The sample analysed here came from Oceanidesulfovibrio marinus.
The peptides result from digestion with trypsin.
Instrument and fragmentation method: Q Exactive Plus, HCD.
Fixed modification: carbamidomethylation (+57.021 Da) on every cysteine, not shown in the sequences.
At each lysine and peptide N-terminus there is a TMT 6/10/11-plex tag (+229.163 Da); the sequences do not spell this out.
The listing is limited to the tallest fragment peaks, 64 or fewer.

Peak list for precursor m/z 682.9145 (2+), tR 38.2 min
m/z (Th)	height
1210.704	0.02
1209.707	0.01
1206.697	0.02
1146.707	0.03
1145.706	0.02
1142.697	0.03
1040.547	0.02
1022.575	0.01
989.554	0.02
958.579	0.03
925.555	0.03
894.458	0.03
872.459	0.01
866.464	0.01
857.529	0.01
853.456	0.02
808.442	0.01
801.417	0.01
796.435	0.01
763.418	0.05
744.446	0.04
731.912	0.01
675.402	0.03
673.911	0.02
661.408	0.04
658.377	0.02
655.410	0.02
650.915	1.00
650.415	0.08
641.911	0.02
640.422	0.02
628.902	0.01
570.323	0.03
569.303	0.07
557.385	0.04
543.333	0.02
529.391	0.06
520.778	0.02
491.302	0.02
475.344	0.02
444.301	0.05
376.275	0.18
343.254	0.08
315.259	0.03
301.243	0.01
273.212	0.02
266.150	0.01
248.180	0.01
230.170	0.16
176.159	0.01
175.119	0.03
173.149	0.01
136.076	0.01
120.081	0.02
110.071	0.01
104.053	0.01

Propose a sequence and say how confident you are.
LTIM[Oxidation]GIDK (confidence 0.99)

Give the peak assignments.
376.275,y1
491.302,y2
661.408,y4
808.442,y5
1022.575,y7
343.254,b1
444.301,b2
557.385,b3
989.554,b7
744.446,y5-CH4SO
857.529,y6-CH4SO
958.579,y7-CH4SO
640.422,b4-CH4SO
925.555,b7-CH4SO
315.259,a1
529.391,a3
650.915,p-CH4SO^2
673.911,p-H2O^2
104.053,imm. M
230.170,cleaved tag

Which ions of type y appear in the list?
y1, y2, y4, y5 and y7.

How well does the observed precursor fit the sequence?
Error in ppm: -0.5 (calculated m/z 682.9148).